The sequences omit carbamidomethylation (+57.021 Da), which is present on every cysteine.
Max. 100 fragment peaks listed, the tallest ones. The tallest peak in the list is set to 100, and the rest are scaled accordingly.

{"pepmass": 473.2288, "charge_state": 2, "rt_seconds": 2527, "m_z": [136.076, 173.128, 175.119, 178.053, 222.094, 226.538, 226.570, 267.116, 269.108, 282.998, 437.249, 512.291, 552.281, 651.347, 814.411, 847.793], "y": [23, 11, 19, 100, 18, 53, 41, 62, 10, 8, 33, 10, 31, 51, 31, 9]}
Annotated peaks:
175.12: y1
437.25: y3
552.28: y4
651.35: y5
814.41: y6
267.12: a2
136.08: immonium Y
Peptide candidates:
  MYVDYVR, probability 0.99
Modifications: none
Formula: C43H64N10O12S
Error: +0.5 ppm
Share of listed intensity explained: 49%
Backbone bonds with an ion: 5 of 6
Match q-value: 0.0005
Observed mass: 944.443 Da

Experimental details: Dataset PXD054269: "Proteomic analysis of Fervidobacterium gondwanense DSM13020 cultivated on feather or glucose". The sample was sourced from Fervidobacterium gondwanense DSM 13020. The sample: strain: DSM 13020; genome: CP126501. Proteins were proteolysed with trypsin. Source instrument: Orbitrap Exploris 480.